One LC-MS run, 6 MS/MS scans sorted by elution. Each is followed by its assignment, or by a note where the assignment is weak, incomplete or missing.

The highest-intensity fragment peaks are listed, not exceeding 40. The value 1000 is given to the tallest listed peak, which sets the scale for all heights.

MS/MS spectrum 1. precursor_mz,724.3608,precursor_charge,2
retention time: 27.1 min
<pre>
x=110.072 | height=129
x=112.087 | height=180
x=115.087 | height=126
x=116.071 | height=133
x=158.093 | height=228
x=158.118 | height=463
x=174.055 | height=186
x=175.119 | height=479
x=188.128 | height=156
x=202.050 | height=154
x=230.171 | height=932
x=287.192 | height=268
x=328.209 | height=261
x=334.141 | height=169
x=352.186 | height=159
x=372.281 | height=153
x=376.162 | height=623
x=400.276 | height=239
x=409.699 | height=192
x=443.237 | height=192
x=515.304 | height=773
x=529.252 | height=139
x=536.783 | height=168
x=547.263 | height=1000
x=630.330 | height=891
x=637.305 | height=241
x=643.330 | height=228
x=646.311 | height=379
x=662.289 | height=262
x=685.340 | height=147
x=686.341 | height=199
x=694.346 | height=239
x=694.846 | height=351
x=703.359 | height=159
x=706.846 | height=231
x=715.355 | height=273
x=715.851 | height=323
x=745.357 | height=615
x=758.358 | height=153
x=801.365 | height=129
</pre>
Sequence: [TMT6plex]-GLDDDRGPW[Dioxidation]R [0.90]
Ions assigned:
<pre>
x=110.072 | height=129 | label=?
x=112.087 | height=180 | label=immonium R-NH3
x=115.087 | height=126 | label=?
x=116.071 | height=133 | label=?
x=158.093 | height=228 | label=y1-NH3
x=158.118 | height=463 | label=?
x=174.055 | height=186 | label=?
x=175.119 | height=479 | label=y1
x=188.128 | height=156 | label=?
x=202.050 | height=154 | label=?
x=230.171 | height=932 | label=tag ion
x=287.192 | height=268 | label=b1
x=328.209 | height=261 | label=?
x=334.141 | height=169 | label=?
x=352.186 | height=159 | label=y5 2+
x=372.281 | height=153 | label=a2
x=376.162 | height=623 | label=y2-NH3
x=400.276 | height=239 | label=b2
x=409.699 | height=192 | label=y6 2+
x=443.237 | height=192 | label=?
x=515.304 | height=773 | label=b3
x=529.252 | height=139 | label=y4-H2O
x=536.783 | height=168 | label=?
x=547.263 | height=1000 | label=y4
x=630.330 | height=891 | label=b4
x=637.305 | height=241 | label=b9 2+
x=643.330 | height=228 | label=?
x=646.311 | height=379 | label=?
x=662.289 | height=262 | label=?
x=685.340 | height=147 | label=?
x=686.341 | height=199 | label=y5-NH3
x=694.346 | height=239 | label=?
x=694.846 | height=351 | label=?
x=703.359 | height=159 | label=y5
x=706.846 | height=231 | label=?
x=715.355 | height=273 | label=p-H2O 2+
x=715.851 | height=323 | label=p-NH3 2+
x=745.357 | height=615 | label=b5
x=758.358 | height=153 | label=?
x=801.365 | height=129 | label=y6-NH3
</pre>

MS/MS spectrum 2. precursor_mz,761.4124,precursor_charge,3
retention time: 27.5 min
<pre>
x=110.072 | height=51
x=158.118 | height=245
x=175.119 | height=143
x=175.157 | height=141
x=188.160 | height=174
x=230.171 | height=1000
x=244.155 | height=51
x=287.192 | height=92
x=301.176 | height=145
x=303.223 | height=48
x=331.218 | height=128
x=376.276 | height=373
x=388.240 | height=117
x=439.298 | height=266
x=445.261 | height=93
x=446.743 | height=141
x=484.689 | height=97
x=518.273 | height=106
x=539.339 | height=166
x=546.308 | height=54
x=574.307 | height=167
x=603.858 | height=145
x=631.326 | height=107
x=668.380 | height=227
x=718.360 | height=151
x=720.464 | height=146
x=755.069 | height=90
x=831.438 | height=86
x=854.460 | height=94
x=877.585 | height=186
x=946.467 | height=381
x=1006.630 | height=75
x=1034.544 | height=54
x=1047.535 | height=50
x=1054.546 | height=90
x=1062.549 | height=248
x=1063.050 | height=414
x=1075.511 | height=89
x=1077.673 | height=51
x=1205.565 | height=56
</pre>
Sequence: [TMT6plex]-TGGEGSLDEEAEGSK[TMT6plex]K[TMT6plex] as its M+1 isotope [0.99]
Ions assigned:
<pre>
x=110.072 | height=51 | label=?
x=158.118 | height=245 | label=?
x=175.119 | height=143 | label=?
x=175.157 | height=141 | label=?
x=188.160 | height=174 | label=?
x=230.171 | height=1000 | label=tag ion
x=244.155 | height=51 | label=?
x=287.192 | height=92 | label=?
x=301.176 | height=145 | label=?
x=303.223 | height=48 | label=a1
x=331.218 | height=128 | label=b1
x=376.276 | height=373 | label=y1
x=388.240 | height=117 | label=b2
x=439.298 | height=266 | label=y4 2+
x=445.261 | height=93 | label=b3
x=446.743 | height=141 | label=?
x=484.689 | height=97 | label=?
x=518.273 | height=106 | label=?
x=539.339 | height=166 | label=y6 2+
x=546.308 | height=54 | label=a4
x=574.307 | height=167 | label=b4
x=603.858 | height=145 | label=y7 2+
x=631.326 | height=107 | label=b5
x=668.380 | height=227 | label=y8 2+
x=718.360 | height=151 | label=b6
x=720.464 | height=146 | label=?
x=755.069 | height=90 | label=p-H2O 3+
x=831.438 | height=86 | label=b7
x=854.460 | height=94 | label=y12 2+
x=877.585 | height=186 | label=y4
x=946.467 | height=381 | label=b8
x=1006.630 | height=75 | label=y5
x=1034.544 | height=54 | label=?
x=1047.535 | height=50 | label=?
x=1054.546 | height=90 | label=?
x=1062.549 | height=248 | label=?
x=1063.050 | height=414 | label=?
x=1075.511 | height=89 | label=b9
x=1077.673 | height=51 | label=y6
x=1205.565 | height=56 | label=?
</pre>

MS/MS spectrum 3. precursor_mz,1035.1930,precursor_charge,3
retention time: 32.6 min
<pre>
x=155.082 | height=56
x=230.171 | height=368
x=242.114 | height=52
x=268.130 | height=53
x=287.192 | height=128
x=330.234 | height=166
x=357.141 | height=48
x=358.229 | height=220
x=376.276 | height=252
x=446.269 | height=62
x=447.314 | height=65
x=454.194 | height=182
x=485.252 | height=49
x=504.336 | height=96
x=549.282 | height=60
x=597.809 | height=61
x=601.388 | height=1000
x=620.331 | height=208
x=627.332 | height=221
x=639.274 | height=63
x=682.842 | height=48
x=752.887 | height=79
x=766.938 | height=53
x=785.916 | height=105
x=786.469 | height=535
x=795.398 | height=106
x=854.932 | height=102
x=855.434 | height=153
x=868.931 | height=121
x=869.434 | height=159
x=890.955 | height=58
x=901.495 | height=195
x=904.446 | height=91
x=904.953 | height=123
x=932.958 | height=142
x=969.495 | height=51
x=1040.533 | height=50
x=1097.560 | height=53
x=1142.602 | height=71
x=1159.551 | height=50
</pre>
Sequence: [TMT6plex]-GAPGDRGEAGPP[Oxidation]GPAGFAGPP[Oxidation]GADGQPGAK[TMT6plex] [0.70]
Ions assigned:
<pre>
x=155.082 | height=56 | label=internal-PG
x=230.171 | height=368 | label=tag ion
x=242.114 | height=52 | label=internal-P[Oxidation]GA
x=268.130 | height=53 | label=internal-GPP[Oxidation]
x=287.192 | height=128 | label=b1
x=330.234 | height=166 | label=a2
x=357.141 | height=48 | label=internal-P[Oxidation]GAD
x=358.229 | height=220 | label=b2
x=376.276 | height=252 | label=y1
x=446.269 | height=62 | label=?
x=447.314 | height=65 | label=y2
x=454.194 | height=182 | label=internal-PP[Oxidation]GAD
x=485.252 | height=49 | label=b8 2+
x=504.336 | height=96 | label=y3
x=549.282 | height=60 | label=b10 2+
x=597.809 | height=61 | label=b11 2+
x=601.388 | height=1000 | label=y4
x=620.331 | height=208 | label=y11 2+
x=627.332 | height=221 | label=b5
x=639.274 | height=63 | label=?
x=682.842 | height=48 | label=b13 2+
x=752.887 | height=79 | label=?
x=766.938 | height=53 | label=?
x=785.916 | height=105 | label=?
x=786.469 | height=535 | label=y6
x=795.398 | height=106 | label=b16 2+
x=854.932 | height=102 | label=?
x=855.434 | height=153 | label=?
x=868.931 | height=121 | label=b17 2+
x=869.434 | height=159 | label=b17 2+ 13C
x=890.955 | height=58 | label=?
x=901.495 | height=195 | label=y7
x=904.446 | height=91 | label=b18 2+
x=904.953 | height=123 | label=b18 2+ 13C
x=932.958 | height=142 | label=b19 2+
x=969.495 | height=51 | label=b8
x=1040.533 | height=50 | label=b9
x=1097.560 | height=53 | label=b10
x=1142.602 | height=71 | label=y10
x=1159.551 | height=50 | label=b24 2+
</pre>

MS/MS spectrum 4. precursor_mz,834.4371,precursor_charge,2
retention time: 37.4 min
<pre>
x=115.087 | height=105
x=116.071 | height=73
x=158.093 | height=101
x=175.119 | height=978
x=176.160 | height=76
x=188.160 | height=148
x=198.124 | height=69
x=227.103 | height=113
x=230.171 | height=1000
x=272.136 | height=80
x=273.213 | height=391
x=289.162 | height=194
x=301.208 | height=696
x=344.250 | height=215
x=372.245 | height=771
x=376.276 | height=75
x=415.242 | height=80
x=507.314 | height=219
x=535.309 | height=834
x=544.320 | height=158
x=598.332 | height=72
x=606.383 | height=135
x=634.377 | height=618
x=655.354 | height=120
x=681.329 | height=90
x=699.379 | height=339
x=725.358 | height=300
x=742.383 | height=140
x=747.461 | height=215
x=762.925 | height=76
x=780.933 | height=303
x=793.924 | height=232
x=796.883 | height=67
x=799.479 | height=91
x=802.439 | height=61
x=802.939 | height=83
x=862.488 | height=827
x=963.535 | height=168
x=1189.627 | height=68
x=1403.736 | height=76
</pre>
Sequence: [TMT6plex]-AAYVLDTPEM[Oxidation]RR as its M+1 isotope [0.90]
Ions assigned:
<pre>
x=115.087 | height=105 | label=?
x=116.071 | height=73 | label=?
x=158.093 | height=101 | label=y1-NH3
x=175.119 | height=978 | label=y1
x=176.160 | height=76 | label=?
x=188.160 | height=148 | label=?
x=198.124 | height=69 | label=?
x=227.103 | height=113 | label=internal-PE
x=230.171 | height=1000 | label=tag ion
x=272.136 | height=80 | label=?
x=273.213 | height=391 | label=a1
x=289.162 | height=194 | label=?
x=301.208 | height=696 | label=b1
x=344.250 | height=215 | label=a2
x=372.245 | height=771 | label=b2
x=376.276 | height=75 | label=?
x=415.242 | height=80 | label=?
x=507.314 | height=219 | label=a3
x=535.309 | height=834 | label=b3
x=544.320 | height=158 | label=?
x=598.332 | height=72 | label=?
x=606.383 | height=135 | label=a4
x=634.377 | height=618 | label=b4
x=655.354 | height=120 | label=?
x=681.329 | height=90 | label=?
x=699.379 | height=339 | label=?
x=725.358 | height=300 | label=?
x=742.383 | height=140 | label=?
x=747.461 | height=215 | label=b5
x=762.925 | height=76 | label=?
x=780.933 | height=303 | label=?
x=793.924 | height=232 | label=?
x=796.883 | height=67 | label=?
x=799.479 | height=91 | label=?
x=802.439 | height=61 | label=?
x=802.939 | height=83 | label=?
x=862.488 | height=827 | label=b6
x=963.535 | height=168 | label=b7
x=1189.627 | height=68 | label=b9
x=1403.736 | height=76 | label=?
</pre>

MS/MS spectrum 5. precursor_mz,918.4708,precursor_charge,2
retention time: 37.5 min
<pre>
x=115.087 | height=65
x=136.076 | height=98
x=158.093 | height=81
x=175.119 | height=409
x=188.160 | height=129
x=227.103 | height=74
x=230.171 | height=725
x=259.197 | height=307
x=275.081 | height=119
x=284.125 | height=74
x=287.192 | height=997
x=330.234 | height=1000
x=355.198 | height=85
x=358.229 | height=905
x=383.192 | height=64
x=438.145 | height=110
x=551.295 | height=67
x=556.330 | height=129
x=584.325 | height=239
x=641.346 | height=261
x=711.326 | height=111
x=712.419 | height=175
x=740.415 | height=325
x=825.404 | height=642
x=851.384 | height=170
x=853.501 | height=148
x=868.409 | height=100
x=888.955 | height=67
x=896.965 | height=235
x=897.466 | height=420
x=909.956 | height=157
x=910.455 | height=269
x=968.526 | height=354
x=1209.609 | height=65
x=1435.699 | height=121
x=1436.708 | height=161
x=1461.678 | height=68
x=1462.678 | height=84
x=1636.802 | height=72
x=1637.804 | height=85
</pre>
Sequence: [TMT6plex]-GAPEGVIDR[Deamidated]C[Carbamidomethyl]NYVR [0.90]
Ions assigned:
<pre>
x=115.087 | height=65 | label=?
x=136.076 | height=98 | label=immonium Y
x=158.093 | height=81 | label=y1-NH3
x=175.119 | height=409 | label=y1
x=188.160 | height=129 | label=?
x=227.103 | height=74 | label=internal-PE
x=230.171 | height=725 | label=tag ion
x=259.197 | height=307 | label=a1
x=275.081 | height=119 | label=internal-C[Carbamidomethyl]N
x=284.125 | height=74 | label=internal-PEG
x=287.192 | height=997 | label=b1
x=330.234 | height=1000 | label=a2
x=355.198 | height=85 | label=?
x=358.229 | height=905 | label=b2
x=383.192 | height=64 | label=internal-PEGV
x=438.145 | height=110 | label=internal-C[Carbamidomethyl]NY
x=551.295 | height=67 | label=y4
x=556.330 | height=129 | label=a4
x=584.325 | height=239 | label=b4
x=641.346 | height=261 | label=b5
x=711.326 | height=111 | label=y5
x=712.419 | height=175 | label=a6
x=740.415 | height=325 | label=b6
x=825.404 | height=642 | label=?
x=851.384 | height=170 | label=y6-NH3
x=853.501 | height=148 | label=b7
x=868.409 | height=100 | label=y6
x=888.955 | height=67 | label=?
x=896.965 | height=235 | label=?
x=897.466 | height=420 | label=?
x=909.956 | height=157 | label=p-NH3 2+
x=910.455 | height=269 | label=p-NH3 2+ 13C
x=968.526 | height=354 | label=b8
x=1209.609 | height=65 | label=?
x=1435.699 | height=121 | label=?
x=1436.708 | height=161 | label=?
x=1461.678 | height=68 | label=y12-NH3
x=1462.678 | height=84 | label=y12-NH3 13C
x=1636.802 | height=72 | label=?
x=1637.804 | height=85 | label=?
</pre>

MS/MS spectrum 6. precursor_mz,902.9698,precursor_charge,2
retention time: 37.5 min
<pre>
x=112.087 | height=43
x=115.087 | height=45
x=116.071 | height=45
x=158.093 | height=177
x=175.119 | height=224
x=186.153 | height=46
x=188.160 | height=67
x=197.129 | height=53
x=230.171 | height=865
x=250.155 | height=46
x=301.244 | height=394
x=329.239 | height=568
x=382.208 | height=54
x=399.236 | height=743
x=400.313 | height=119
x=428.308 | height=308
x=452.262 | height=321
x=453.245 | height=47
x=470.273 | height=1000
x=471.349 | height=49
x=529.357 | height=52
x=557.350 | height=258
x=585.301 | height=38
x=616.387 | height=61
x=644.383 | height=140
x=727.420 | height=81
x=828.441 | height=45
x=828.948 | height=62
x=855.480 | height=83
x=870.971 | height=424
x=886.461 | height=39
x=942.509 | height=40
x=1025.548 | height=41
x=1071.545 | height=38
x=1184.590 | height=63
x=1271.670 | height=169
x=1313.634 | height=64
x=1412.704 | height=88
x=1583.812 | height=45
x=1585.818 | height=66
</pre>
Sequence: [TMT6plex]-VVESM[Oxidation]QSTLDAE[Dehydrated]IR [0.85]
Ions assigned:
<pre>
x=112.087 | height=43 | label=immonium R-NH3
x=115.087 | height=45 | label=?
x=116.071 | height=45 | label=?
x=158.093 | height=177 | label=y1-NH3
x=175.119 | height=224 | label=y1
x=186.153 | height=46 | label=?
x=188.160 | height=67 | label=?
x=197.129 | height=53 | label=?
x=230.171 | height=865 | label=tag ion
x=250.155 | height=46 | label=?
x=301.244 | height=394 | label=a1
x=329.239 | height=568 | label=b1
x=382.208 | height=54 | label=y3-NH3
x=399.236 | height=743 | label=y3
x=400.313 | height=119 | label=a2
x=428.308 | height=308 | label=b2
x=452.262 | height=321 | label=y4-H2O
x=453.245 | height=47 | label=y4-NH3
x=470.273 | height=1000 | label=y4
x=471.349 | height=49 | label=?
x=529.357 | height=52 | label=a3
x=557.350 | height=258 | label=b3
x=585.301 | height=38 | label=y5
x=616.387 | height=61 | label=a4
x=644.383 | height=140 | label=b4
x=727.420 | height=81 | label=b5-CH4SO
x=828.441 | height=45 | label=?
x=828.948 | height=62 | label=?
x=855.480 | height=83 | label=b6-CH4SO
x=870.971 | height=424 | label=p-CH4SO 2+
x=886.461 | height=39 | label=y8
x=942.509 | height=40 | label=b7-CH4SO
x=1025.548 | height=41 | label=?
x=1071.545 | height=38 | label=?
x=1184.590 | height=63 | label=y11-CH4SO
x=1271.670 | height=169 | label=b10-CH4SO
x=1313.634 | height=64 | label=y12-CH4SO
x=1412.704 | height=88 | label=y13-CH4SO
x=1583.812 | height=45 | label=?
x=1585.818 | height=66 | label=?
</pre>

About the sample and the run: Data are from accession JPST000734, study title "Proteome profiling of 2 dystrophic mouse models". The sample was sourced from Mus musculus. Proteins were digested with trypsin. The peptide ions were fragmented by HCD; the mass spectrometer was Q Exactive.